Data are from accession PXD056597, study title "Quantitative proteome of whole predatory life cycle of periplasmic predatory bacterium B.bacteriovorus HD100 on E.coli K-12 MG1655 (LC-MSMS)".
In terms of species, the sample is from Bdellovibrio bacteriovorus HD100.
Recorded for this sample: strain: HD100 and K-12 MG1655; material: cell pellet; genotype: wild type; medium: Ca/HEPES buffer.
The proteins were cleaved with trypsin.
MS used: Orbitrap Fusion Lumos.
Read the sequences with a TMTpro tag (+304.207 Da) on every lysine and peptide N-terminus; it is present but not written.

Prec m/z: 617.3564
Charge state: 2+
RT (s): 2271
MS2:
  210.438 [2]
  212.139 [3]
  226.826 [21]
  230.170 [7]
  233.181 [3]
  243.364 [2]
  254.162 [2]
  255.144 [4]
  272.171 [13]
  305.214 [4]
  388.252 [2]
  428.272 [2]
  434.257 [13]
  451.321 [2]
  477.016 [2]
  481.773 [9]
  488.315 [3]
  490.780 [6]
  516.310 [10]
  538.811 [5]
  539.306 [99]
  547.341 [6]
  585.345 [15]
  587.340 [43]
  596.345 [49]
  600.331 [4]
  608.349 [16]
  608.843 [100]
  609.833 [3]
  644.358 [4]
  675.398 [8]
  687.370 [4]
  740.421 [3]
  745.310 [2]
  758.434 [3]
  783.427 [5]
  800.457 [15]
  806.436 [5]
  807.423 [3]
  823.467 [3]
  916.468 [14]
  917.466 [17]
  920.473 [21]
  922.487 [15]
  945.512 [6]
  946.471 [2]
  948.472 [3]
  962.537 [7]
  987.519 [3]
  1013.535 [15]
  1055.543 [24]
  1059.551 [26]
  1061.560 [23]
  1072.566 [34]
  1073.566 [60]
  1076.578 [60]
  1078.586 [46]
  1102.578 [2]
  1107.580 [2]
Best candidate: EIQMRPR (strong, 95%)
Precursor mass error: -0.1 ppm; Protein match: Translation initiation factor IF-3 (infC, Q6MMK9); Species: Bdellovibrio bacteriovorus
Labelled peaks:
254.162: y2-H2O
255.144: y2-NH3
272.171: y2
305.214: cleaved tag
428.272: y3
434.257: b1
481.773: b5^2+
547.341: b2
608.349: parent-H2O^2+
608.843: parent-NH3^2+
675.398: b3
687.370: y5
783.427: y6-NH3
800.457: y6
806.436: b4
945.512: b5-NH3
962.537: b5